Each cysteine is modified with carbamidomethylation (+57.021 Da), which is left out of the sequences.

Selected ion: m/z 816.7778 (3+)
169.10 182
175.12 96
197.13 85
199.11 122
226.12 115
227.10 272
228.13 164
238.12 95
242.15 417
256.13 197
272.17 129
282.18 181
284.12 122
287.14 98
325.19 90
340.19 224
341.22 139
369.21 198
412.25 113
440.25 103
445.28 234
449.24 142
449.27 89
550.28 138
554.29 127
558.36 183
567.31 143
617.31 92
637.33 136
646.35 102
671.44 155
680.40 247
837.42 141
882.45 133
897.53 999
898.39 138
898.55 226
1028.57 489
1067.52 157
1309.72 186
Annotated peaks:
y4: 445.28
y5 +L: 558.36
y6 +I: 671.44
y8 +PE: 897.53
y8 2+: 449.27
y9 +M: 1028.57
b2 +LQ: 242.15
int(PSA-H2O): 238.12
int(PSA): 256.13
int(PAI): 282.18
int(DPA): 284.12
int(ANT): 287.14
int(PEI): 340.19
int(ILN): 341.22
int(PSAL): 369.21
int(LNLA): 412.25
int(PSALA): 440.25
int(PEILN): 567.31
int(PEILNL): 680.40
First choice: LQPSALANTQDPAIMPEILNLAK
Probability: 0.90
Could also be: none in contention
Calculated mass: 2447.3094 Da | Error: +0.9 ppm | Matched intensity: 60% | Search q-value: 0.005 | From protein: Uncharacterized protein (g.33672, A0A1B6EQ30) | Position in protein: 721-743

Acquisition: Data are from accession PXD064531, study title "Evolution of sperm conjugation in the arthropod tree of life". The sample: organism: Cuerna striata; material: spermatostyles (pooled from several males); extract: SDS-PAGE gel slice, in-gel tryptic digest; fraction: gel slice 2. enzyme=trypsin. The mass spectrometer was Orbitrap Fusion Lumos.